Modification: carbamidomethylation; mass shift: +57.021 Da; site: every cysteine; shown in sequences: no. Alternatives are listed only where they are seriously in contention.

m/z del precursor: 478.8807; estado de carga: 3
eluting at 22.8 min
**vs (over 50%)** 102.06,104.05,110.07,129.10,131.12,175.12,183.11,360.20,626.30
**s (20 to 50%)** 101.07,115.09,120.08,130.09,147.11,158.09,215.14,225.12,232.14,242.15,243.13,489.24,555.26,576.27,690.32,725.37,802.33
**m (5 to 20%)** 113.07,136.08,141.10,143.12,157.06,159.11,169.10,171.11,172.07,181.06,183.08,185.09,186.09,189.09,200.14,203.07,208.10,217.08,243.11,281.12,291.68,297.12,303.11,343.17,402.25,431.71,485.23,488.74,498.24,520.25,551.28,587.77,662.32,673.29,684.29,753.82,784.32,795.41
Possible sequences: {"LEANGMENSEANR": "confident"}
Modified residues: none
Elemental formula: C55H91N19O24S
Error: -0.2 ppm
Bond coverage: 7 of 12
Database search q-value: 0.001
From protein: Fructose-bisphosphate aldolase (PANT1444_LOCUS15377, A0A7S0EZV7)
Position in protein: 46-58
Annotation:
imm. E	102.06
imm. M	104.05
y1-17	158.09
y1	175.12
a2	215.14
b2-18	225.12
internal-ANG	243.11
b2	243.13
internal-NGM	303.11
y3-17	343.17
y3	360.20
b5	485.23
y4	489.24
y5	576.27
y6-17	673.29
y6	690.32
y7-17	802.33

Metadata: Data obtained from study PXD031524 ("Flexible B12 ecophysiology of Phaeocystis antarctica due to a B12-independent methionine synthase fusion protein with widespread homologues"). Sample organism: Phaeocystis antarctica. For digestion, trypsin was used. These spectra were measured on Q Exactive.